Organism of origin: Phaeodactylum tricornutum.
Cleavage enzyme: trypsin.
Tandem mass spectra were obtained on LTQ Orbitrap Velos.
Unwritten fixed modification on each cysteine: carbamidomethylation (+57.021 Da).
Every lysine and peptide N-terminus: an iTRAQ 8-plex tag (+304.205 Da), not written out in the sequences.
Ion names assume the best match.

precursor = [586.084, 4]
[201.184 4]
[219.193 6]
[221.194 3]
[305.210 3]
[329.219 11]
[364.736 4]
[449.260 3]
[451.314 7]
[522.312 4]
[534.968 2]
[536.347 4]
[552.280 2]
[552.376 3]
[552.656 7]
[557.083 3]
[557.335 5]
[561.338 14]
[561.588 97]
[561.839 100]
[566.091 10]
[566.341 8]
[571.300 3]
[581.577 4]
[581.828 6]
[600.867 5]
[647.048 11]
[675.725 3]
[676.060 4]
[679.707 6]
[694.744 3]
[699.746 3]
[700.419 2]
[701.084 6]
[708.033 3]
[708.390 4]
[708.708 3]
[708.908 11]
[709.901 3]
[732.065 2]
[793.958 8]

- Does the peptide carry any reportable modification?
  Yes, namely phosphorylation on T3.

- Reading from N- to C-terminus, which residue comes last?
  That is lysine (K).

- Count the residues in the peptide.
  Residue count: 12.

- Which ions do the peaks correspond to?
  451.314: y(1)
536.347: y(4)++
600.867: y(5)++
708.908: y(7)++
793.958: y(9)++
571.300: b(7)++
329.219: b(3)-H3PO4++
364.736: b(4)-H3PO4++
522.312: b(7)-H3PO4++
561.588: precursor-H3PO4++++
581.577: precursor-H2O++++
581.828: precursor-NH3++++
305.210: tag ion
561.839: precursor-H3PO4++++ isotope

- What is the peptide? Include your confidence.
  RLT[+79.9663]AVTDESKTK (confidence 99%)

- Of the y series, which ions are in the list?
  y1, y4, y5, y7 and y9.